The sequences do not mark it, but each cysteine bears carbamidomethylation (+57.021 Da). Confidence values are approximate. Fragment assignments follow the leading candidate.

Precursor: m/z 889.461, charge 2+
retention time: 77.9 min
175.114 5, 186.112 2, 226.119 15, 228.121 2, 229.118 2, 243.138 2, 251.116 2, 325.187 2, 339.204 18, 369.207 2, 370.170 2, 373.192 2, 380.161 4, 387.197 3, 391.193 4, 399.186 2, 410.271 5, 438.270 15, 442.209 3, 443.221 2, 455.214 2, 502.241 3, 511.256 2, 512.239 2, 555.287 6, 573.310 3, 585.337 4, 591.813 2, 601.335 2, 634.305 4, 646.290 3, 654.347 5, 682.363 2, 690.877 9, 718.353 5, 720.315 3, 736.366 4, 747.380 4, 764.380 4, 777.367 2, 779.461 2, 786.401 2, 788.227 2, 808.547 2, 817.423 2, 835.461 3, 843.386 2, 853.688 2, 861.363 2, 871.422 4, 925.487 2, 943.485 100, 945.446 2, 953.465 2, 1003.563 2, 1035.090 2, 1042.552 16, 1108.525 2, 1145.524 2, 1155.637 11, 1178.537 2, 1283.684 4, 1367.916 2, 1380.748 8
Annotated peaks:
| m/z | ion |
|---|---|
| 226.119 | int(PQ) |
| 339.204 | int(PQL) |
| 380.161 | b3-H2O |
| 391.193 | y3 |
| 438.270 | int(PQLV) |
| 682.363 | y13-NH3^2 |
| 690.877 | y13^2 |
| 718.353 | b6-H2O |
| 736.366 | b6 |
| 817.423 | b7-H2O |
| 943.485 | y9 |
| 1042.552 | y10 |
| 1155.637 | y11 |
| 1283.684 | y12 |
| 1380.748 | y13 |
Top candidate: YSFPQLVPVLGADTDR (prob. 90%)
Molecular formula: C81H124N20O25
Calculated mass: 1776.9046 Da
Bonds covered: 6 of 15
Protein: Uncharacterized protein (TGME49_214140, S8EW31)
Protein positions: 1102-1117
Organism: Toxoplasma gondii

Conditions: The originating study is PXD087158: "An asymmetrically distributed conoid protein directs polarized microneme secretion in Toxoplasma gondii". This sample is of Toxoplasma gondii ME49 origin. Proximity-labelling proteomics in Toxoplasma gondii to map protein neighbourhoods of the inner conoid. CF5-TurboID samples were compared with cytosolic TurboID controls, and N- and C-terminal ICAT TurboID fusions were compared with matching controls, with two to three biological replicates each. The protein sample was treated with trypsin for digestion.